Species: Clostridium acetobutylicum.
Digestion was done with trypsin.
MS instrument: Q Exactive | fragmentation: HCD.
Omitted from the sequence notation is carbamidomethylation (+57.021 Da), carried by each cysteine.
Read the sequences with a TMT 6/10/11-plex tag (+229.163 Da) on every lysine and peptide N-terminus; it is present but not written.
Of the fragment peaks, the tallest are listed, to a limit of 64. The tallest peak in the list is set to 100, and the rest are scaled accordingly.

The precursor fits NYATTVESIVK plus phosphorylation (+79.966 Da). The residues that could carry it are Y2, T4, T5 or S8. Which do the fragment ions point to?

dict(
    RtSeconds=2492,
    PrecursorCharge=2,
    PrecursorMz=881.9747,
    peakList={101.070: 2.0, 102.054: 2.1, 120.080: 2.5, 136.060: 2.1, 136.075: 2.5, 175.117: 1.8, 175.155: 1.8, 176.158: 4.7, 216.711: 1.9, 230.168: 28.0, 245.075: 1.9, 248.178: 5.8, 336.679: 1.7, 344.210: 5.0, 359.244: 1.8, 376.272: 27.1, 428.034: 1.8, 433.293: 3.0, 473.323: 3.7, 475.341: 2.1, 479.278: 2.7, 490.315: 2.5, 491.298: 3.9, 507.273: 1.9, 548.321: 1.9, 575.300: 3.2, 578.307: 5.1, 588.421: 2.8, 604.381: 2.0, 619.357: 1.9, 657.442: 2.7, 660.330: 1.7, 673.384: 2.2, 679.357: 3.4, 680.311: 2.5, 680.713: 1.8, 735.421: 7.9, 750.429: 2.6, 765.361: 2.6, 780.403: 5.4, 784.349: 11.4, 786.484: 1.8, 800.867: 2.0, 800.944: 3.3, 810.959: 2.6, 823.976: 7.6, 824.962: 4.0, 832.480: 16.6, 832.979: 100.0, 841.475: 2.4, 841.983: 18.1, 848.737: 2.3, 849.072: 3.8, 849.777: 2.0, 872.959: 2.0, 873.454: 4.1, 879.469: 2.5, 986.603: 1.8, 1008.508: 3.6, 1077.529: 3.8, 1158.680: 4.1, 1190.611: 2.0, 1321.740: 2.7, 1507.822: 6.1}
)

Supporting ion data: b5 at 780.403, b6 at 879.469 and b7 at 1008.508. Fit: S8, not T5. The modification must be on S8, not on T4, to fit b4 at 679.357, b5 at 780.403 and b7 at 1008.508. It is S8, and not Y2, that fits b3 at 578.307, b5 at 780.403 and b7 at 1008.508. The site is S8, and the peptide is written NYATTVES[Phospho]IVK.

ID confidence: confident
Ion assignments:
* 376.272 = y1 +K
* 475.341 = y2 +V
* 588.421 = y3 +I
* 344.210 = b1 +N
* 507.273 = b2 +Y
* 578.307 = b3 +A
* 679.357 = b4 +T
* 780.403 = b5 +T
* 879.469 = b6 +V
* 1008.508 = b7 +E
* 359.244 = y1-NH3
* 657.442 = y4-H3PO4
* 786.484 = y5-H3PO4
* 986.603 = y7-H3PO4
* 1158.680 = y9-H3PO4
* 1321.740 = y10-H3PO4
* 1077.529 = b8-H3PO4
* 1190.611 = b9-H3PO4
* 479.278 = a2
* 832.979 = parent-H3PO4^2
* 872.959 = parent-H2O^2
* 873.454 = parent-NH3^2
* 102.054 = E immonium
* 136.075 = Y immonium
* 230.168 = intact tag